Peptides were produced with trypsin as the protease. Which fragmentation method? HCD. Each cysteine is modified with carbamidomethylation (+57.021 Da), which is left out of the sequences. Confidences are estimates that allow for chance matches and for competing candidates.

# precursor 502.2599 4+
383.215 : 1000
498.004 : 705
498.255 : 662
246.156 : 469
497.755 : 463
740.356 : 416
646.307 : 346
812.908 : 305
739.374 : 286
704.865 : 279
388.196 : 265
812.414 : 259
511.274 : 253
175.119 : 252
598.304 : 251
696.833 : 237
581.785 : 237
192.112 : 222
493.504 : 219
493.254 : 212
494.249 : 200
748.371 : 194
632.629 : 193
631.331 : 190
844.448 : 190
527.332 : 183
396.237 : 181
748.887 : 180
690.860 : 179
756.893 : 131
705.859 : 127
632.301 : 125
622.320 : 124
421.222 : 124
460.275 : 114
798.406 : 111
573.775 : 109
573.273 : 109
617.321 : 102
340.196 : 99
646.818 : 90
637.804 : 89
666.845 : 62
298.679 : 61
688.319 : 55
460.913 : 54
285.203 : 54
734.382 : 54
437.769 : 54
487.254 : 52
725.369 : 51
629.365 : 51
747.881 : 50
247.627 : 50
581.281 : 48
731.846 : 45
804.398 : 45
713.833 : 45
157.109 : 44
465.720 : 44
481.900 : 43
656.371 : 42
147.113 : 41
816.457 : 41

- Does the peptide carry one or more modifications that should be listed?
  No, none to report.

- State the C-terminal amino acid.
  Arginine [R].

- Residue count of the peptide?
  Residues: 17.

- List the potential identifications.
  RKLESTESRSSFSQHAR (very high)

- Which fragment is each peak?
  383.215 [y3] | 498.004 [p-NH3 4+] | 498.255 [p-NH3 4+ isotope] | 246.156 [y2] | 497.755 [p-H2O 4+] | 740.356 [y13 2+] | 646.307 [y11 2+] | 739.374 [b13-H2O 2+] | 704.865 [b12 2+] | 388.196 [y10 3+] | 812.414 [b14 2+] | 511.274 [y4] | 175.119 [y1] | 598.304 [y5] | 696.833 [y12 2+] | 581.785 [y10 2+] | 192.112 [y3 2+] | 494.249 [y4-NH3] | 748.371 [b13 2+] | 631.331 [b11 2+] | 844.448 [b7] | 527.332 [b4] | 622.320 [b11-H2O 2+] | 421.222 [b11 3+] | 573.775 [y10-NH3 2+ isotope] | 573.273 [y10-NH3 2+] | 617.321 [y16 3+] | 637.804 [y11-NH3 2+] | 298.679 [b5-H2O 2+] | 688.319 [y12-NH3 2+] | 285.203 [b2] | 247.627 [y4-NH3 2+] | 581.281 [y5-NH3] | 731.846 [y13-NH3 2+] | 157.109 [y1-H2O] | 816.457 [a7]